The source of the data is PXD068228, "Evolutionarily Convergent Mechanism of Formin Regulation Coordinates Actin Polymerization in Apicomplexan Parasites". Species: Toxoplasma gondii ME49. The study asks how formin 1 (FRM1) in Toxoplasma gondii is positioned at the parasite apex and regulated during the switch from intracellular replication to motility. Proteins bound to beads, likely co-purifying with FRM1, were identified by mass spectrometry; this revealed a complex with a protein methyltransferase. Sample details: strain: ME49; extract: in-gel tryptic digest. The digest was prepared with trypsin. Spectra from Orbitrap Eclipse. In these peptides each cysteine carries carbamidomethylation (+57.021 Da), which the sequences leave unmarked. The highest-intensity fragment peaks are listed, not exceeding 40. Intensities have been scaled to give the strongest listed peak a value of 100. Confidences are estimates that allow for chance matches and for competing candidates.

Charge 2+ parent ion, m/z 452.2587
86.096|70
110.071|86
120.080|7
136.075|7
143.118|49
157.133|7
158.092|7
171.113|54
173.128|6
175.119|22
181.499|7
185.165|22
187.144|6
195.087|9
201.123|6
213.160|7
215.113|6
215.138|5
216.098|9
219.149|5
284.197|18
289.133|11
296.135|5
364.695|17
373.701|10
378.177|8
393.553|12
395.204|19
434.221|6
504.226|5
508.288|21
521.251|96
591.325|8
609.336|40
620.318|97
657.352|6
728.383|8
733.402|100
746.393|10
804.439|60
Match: VALVSQMR (very strong, 99%)
Modified residues: none
Molecular formula: C38H70N12O11S
Bond coverage: 6 of 7
Protein: Uncharacterized protein (TGME49_231410, A0A125YYF7)
Observed mass: 902.503 Da
Fragment annotation: 175.12 -> y1, 434.22 -> y3, 521.25 -> y4, 620.32 -> y5, 733.40 -> y6, 804.44 -> y7, 171.11 -> b2, 284.20 -> b3, 158.09 -> y1-NH3, 289.13 -> y2-NH3, 504.23 -> y4-NH3, 143.12 -> a2, 185.17 -> LV-CO internal, 213.16 -> LV internal, 216.10 -> SQ internal, 86.10 -> imm L/I